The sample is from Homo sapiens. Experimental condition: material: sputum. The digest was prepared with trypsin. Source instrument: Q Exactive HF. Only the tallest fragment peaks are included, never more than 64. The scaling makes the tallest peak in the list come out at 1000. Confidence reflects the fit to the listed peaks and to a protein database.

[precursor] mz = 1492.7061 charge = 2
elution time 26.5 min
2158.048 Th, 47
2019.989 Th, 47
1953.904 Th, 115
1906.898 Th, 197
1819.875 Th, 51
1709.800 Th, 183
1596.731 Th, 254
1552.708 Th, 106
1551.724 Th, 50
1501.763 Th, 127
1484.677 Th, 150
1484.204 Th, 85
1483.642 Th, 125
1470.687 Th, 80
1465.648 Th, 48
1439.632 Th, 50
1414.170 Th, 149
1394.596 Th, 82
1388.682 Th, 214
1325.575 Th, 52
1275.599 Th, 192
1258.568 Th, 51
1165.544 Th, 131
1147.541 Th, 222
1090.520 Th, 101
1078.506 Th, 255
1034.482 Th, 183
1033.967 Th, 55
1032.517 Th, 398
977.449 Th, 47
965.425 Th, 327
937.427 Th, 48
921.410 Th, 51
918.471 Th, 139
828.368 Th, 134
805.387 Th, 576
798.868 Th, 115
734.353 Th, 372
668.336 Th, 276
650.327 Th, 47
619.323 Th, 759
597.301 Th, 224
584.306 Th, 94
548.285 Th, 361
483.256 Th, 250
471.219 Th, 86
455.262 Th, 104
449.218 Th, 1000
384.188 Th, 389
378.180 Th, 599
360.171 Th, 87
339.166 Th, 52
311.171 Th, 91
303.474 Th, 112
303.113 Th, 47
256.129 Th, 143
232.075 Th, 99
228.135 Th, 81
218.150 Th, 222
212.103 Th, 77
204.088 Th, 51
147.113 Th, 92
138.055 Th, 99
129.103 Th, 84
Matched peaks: 129.103 y1-18, 147.113 y1, 218.150 y2, 228.135 a2, 232.075 internal-AC(cam), 256.129 b2, 303.113 internal-AC(cam)A, 360.171 y3-18, 378.180 y3, 384.188 b4, 449.218 y4, 455.262 a5, 471.219 internal-LQDN, 483.256 b5, 548.285 y5, 597.301 b6, 619.323 y6, 650.327 b7-18, 668.336 b7, 734.353 y7, 798.868 b15^2, 805.387 y8, 828.368 b8, 918.471 y9, 937.427 a9, 965.425 b9, 1032.517 y10, 1033.967 b19^2, 1078.506 b10, 1090.520 b20^2, 1147.541 y11, 1165.544 b11, 1258.568 y12-17, 1275.599 y12, 1325.575 b12, 1388.682 y13, 1394.596 b13-18, 1483.642 b14, 1484.204 precursor-17^2, 1501.763 y14, 1596.731 b15, 1709.800 b16, 1819.875 y17, 1906.898 y18, 2019.989 y19
Sequences that fit:
- (cam)-TPGAVNAC(cam)HLSC(cam)SALLQDNIADAVAC(cam)AK: low
Precursor neutral mass: 2983.398 Da